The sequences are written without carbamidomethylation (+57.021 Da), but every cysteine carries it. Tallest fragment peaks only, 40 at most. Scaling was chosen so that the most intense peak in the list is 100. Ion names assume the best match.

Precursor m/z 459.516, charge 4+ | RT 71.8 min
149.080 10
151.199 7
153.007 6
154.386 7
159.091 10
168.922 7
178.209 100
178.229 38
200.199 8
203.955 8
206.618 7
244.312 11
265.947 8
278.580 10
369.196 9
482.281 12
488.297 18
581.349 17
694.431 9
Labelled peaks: 581.349 -> y5 | 482.281 -> y4 | 159.091 -> immonium W | 369.196 -> y3 | 694.431 -> y6
Best hit: RNSLK[+114.0429]ELWLVIHGR, probable, 90%
Mods: a diglycine remnant of ubiquitin on K5; Formula: C82H135N27O21; Intensity explained: 19%; Protein match: Cytochrome b5 type B (CYB5B, O43169); Position in protein: 35-48; Species: Homo sapiens

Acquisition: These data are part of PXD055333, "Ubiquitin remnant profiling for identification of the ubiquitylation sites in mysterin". Sample: Homo sapiens. The sample: strain: HEK293T; material: cells; genotype: mysterin ATPase mutant (K2426A/K2775A) overexpression; extract: K-ε-GG ubiquitin remnant peptide enrichment. Proteins were subjected to digestion with trypsin. Setup: Orbitrap Fusion Lumos, HCD.